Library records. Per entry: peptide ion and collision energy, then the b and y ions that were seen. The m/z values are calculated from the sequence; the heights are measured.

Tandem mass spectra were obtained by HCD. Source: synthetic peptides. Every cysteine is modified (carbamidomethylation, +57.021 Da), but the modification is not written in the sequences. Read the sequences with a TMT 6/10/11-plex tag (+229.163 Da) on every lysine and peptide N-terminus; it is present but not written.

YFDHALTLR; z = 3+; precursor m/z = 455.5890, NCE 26
175.119 : 0.08 [y1]
288.203 : 0.02 [y2]
355.719 : 0.23 [y6++]
389.251 : 0.23 [y3]
393.234 : 0.03 [b1]
396.698 : 1.00 [b4++]
413.233 : 0.02 [y7++]
432.216 : 0.41 [b5++]
486.767 : 0.02 [y8++]
488.758 : 0.07 [b6++]
502.335 : 0.71 [y4]
539.282 : 0.04 [b7++]
540.302 : 0.04 [b2]
573.372 : 0.66 [y5]
595.824 : 0.01 [b8++]
655.329 : 0.74 [b3]
710.431 : 0.02 [y6]
792.388 : 0.03 [b4]

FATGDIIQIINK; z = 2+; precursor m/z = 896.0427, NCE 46
376.276 : 0.13 [y1]
377.239 : 0.35 [b1]
448.276 : 0.22 [b2]
490.319 : 0.16 [y2]
549.323 : 0.08 [b3]
603.403 : 0.10 [y3]
606.345 : 0.06 [b4]
716.487 : 0.04 [y4]
721.372 : 1.00 [b5]
834.456 : 0.24 [b6]
844.545 : 0.02 [y5]
947.540 : 0.12 [b7]
1075.599 : 0.07 [b8]

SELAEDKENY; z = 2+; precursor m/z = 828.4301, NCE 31
317.202 : 0.17 [b1]
446.245 : 0.46 [b2]
559.329 : 0.29 [b3]
616.350 : 0.22 [b7++]
630.366 : 0.24 [b4]
680.872 : 0.42 [b8++]
737.893 : 0.60 [b9++]
759.409 : 0.28 [b5]
782.425 : 0.87 [y4]
874.436 : 1.00 [b6]
897.452 : 0.28 [y5]
1026.494 : 0.23 [y6]
1097.531 : 0.36 [y7]
1210.615 : 0.29 [y8]
1339.658 : 0.17 [y9]

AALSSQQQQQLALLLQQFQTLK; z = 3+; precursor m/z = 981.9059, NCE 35
301.207 : 0.09 [b1]
372.244 : 0.13 [b2]
376.276 : 1.00 [y1]
485.328 : 0.35 [b3]
489.360 : 0.52 [y2]
572.361 : 0.32 [b4]
590.407 : 0.55 [y3]
659.393 : 0.22 [b5]
718.466 : 0.51 [y4]
787.451 : 0.58 [b6]
865.534 : 0.78 [y5]
915.510 : 0.72 [b7]
993.593 : 0.51 [y6]
1043.568 : 0.68 [b8]
1121.652 : 0.54 [y7]
1171.627 : 0.43 [b9]
1234.736 : 0.51 [y8]
1299.685 : 0.28 [b10]
1347.820 : 0.26 [y9]
1412.770 : 0.19 [b11]
1460.904 : 0.14 [y10]
1483.807 : 0.26 [b12]
1531.941 : 0.10 [y11]
1596.891 : 0.13 [b13]
1645.025 : 0.04 [y12]
1709.975 : 0.07 [b14]
1823.059 : 0.04 [b15]

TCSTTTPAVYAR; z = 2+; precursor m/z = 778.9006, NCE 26
175.119 : 0.94 [y1]
246.156 : 0.10 [y2]
331.218 : 0.67 [b1]
409.219 : 0.18 [y3]
491.249 : 0.44 [b2]
508.288 : 0.06 [y4]
578.281 : 0.25 [b3]
676.378 : 0.48 [y6]
679.328 : 0.30 [b4]
777.425 : 0.29 [y7]
878.473 : 0.31 [y8]
881.424 : 1.00 [b6]
979.521 : 0.34 [y9]
1049.513 : 0.48 [b8]
1066.553 : 0.39 [y10]
1148.582 : 0.64 [b9]
1226.583 : 0.72 [y11]
1311.645 : 0.23 [b10]
1382.682 : 0.49 [b11]

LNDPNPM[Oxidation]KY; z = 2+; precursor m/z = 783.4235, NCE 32
343.254 : 0.09 [b1]
457.297 : 0.06 [b2]
539.339 : 0.05 [y2]
572.324 : 0.88 [b3]
669.377 : 0.01 [b4]
692.887 : 0.04 [b8++]
783.420 : 1.00 [b5]
880.473 : 0.01 [b6]
897.470 : 0.01 [y5]
994.523 : 0.16 [y6]
1027.508 : 0.01 [b7]
1109.550 : 0.01 [y7]
1223.593 : 0.02 [y8]